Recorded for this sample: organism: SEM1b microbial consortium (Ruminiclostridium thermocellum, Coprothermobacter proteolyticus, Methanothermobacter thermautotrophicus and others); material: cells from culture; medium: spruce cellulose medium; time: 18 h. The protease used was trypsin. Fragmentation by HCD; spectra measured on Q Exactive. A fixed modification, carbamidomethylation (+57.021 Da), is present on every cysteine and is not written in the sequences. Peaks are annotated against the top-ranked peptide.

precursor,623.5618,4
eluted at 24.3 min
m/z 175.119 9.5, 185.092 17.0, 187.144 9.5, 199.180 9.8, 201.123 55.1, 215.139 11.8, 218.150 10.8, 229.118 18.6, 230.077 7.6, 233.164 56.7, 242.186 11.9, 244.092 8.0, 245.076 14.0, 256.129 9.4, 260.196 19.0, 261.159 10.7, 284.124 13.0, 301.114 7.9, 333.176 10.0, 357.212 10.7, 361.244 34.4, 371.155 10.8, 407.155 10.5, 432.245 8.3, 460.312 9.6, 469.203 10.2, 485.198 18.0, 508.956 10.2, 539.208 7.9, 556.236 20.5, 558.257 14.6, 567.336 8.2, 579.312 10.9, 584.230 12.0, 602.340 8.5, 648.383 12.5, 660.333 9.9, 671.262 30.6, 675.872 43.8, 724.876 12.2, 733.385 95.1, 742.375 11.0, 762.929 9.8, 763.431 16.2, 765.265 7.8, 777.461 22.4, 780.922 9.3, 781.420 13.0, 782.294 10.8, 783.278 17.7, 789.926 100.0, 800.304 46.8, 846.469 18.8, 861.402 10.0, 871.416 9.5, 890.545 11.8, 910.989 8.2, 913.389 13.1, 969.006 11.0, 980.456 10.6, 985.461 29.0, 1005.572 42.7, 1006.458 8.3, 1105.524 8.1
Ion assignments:
y13^2+ 789.926
y12^2+ 733.385
int VT 201.123
b8 800.304
y11^2+ 675.872
y3 361.244
b7 671.262
b6 556.236
y2 260.196
y14^2+ 846.469
int LD 229.118
b5 485.198
b8-NH3 783.278
b2 185.092
int DE 245.076
b9 913.389
int PAD 284.124
y13-NH3^2+ 781.420
y12-NH3^2+ 724.876
int PADNAD 584.230
y2-H2O 242.186
int TL 215.139
b8-H2O 782.294
b4 371.155
int PADNA 469.203
y4 460.312
int TL-CO 187.144
b3 256.129
y13-H2O^2+ 780.922
y10^2+ 602.340
y15^2+ 910.989
int EN 244.092
b6-NH3 539.208
int ADN 301.114
int DN 230.077
Best candidate: SPADNADEILDFSREENKVTLK (confident)
PTMs: none; Share of listed intensity explained: 65%; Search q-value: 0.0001; Taxon: Acetivibrio thermocellus; Observed mass: 2490.218 Da
Probable co-eluting peptide: FINEYFVDAK (2+, m/z 623.31): y2 218.150, b2 261.159, y3 333.176, y4 432.245, y5 579.312, y6 742.375, y7 871.416, y8 985.461